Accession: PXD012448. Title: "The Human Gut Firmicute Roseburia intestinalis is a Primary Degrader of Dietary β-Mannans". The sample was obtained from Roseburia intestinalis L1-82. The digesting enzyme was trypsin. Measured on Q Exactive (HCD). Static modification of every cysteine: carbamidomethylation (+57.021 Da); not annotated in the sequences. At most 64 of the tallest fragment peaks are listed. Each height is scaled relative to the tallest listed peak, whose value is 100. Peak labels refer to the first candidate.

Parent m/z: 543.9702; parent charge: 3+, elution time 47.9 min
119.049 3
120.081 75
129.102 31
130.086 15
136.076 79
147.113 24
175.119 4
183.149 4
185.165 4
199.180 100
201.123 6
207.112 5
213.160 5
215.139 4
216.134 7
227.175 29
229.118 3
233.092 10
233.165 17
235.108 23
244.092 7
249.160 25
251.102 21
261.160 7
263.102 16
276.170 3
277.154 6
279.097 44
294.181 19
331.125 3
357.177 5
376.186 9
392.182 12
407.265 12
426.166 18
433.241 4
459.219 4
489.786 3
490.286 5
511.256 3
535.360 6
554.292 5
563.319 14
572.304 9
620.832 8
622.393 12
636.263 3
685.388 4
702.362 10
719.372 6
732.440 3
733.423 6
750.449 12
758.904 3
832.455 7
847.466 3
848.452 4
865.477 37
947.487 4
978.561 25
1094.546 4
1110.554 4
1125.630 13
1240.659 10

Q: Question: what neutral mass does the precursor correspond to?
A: 1628.889 Da [(m/z − 1.00728) × 3].

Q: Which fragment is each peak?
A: a2 199.18 | imm. Y 136.08 | imm. F 120.08 | int(YD) 279.10 | y7 865.48 | y1-H2O 129.10 | b2 227.18 | y8 978.56 | y1 147.11 | int(DF-CO) 235.11 | int(YD-CO) 251.10 | y2 294.18 | int(YDF) 426.17 | int(FL-CO) 233.17 | int(DF) 263.10 | y1-NH3 130.09 | y9++ 563.32 | y9 1125.63 | y5 622.39 | y6 750.45 | int(LYD) 392.18 | y3 407.27 | y11++ 702.36 | y10 1240.66 | int(DFL) 376.19 | y10++ 620.83 | int(SK) 216.13 | int(FL) 261.16 | int(DQ) 244.09 | int(LD-CO) 201.12 | y4 535.36 | y6-NH3 733.42 | y2-NH3 277.15 | int(LDQ) 357.18 | y7-NH3 848.45 | int(DQSK) 459.22 | y7++ 433.24 | y8++ 489.79 | y6-H2O 732.44 | y12++ 758.90 | int(DQS) 331.13 | int(LD) 229.12 | y2-H2O 276.17 | y7-H2O 847.47

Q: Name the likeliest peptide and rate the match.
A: {"ILYDFLDQSKLFK": 0.99}

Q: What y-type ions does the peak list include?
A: y1, y2, y3, y4, y5, y6, y7, y8, y9, y10, y11 and y12.

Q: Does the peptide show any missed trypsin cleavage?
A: The sequence shows 1: after K10.

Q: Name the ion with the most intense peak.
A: The annotation at m/z 199.180 is a2, which stands for the first 2 residues (IL), charge 1+, minus CO.